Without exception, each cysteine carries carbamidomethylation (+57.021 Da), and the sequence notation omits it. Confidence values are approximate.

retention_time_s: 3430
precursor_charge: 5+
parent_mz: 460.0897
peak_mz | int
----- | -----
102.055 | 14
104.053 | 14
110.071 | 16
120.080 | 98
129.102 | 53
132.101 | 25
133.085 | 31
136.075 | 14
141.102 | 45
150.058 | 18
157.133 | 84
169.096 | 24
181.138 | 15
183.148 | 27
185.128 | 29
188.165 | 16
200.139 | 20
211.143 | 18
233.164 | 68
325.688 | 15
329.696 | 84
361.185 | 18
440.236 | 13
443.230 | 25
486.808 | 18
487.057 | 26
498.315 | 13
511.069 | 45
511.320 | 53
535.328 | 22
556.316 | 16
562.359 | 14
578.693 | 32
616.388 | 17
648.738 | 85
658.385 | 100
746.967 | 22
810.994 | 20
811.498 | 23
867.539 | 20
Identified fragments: {"648.738": "y16^3+", "157.133": "a2", "578.693": "y14^3+", "185.128": "b2", "811.498": "y13^2+ isotope", "746.967": "y12^2+", "810.994": "y13^2+", "867.539": "y14^2+", "616.388": "y15^3+", "102.055": "imm(E)", "498.315": "y12^3+"}
Proposed peptide: AIAPPLLQELKKVIREPKPR (confidence 0.90)
Elemental formula: C106H186N30O26; Matched intensity: 27%; Cleavages seen: 6 of 19; From protein: Fatty acid synthase (FASN, P49327); Protein positions: 689-708; Protein's organism: Homo sapiens; Residues the ladder does not order: A1-I2, A3-P4, E9-R20

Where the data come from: Species of origin: Homo sapiens. Sample details: material: cell lysate; method: SILAC, Q Exactive; silac pair: MCF-10A vs MCF-7. The method of fragmentation was HCD.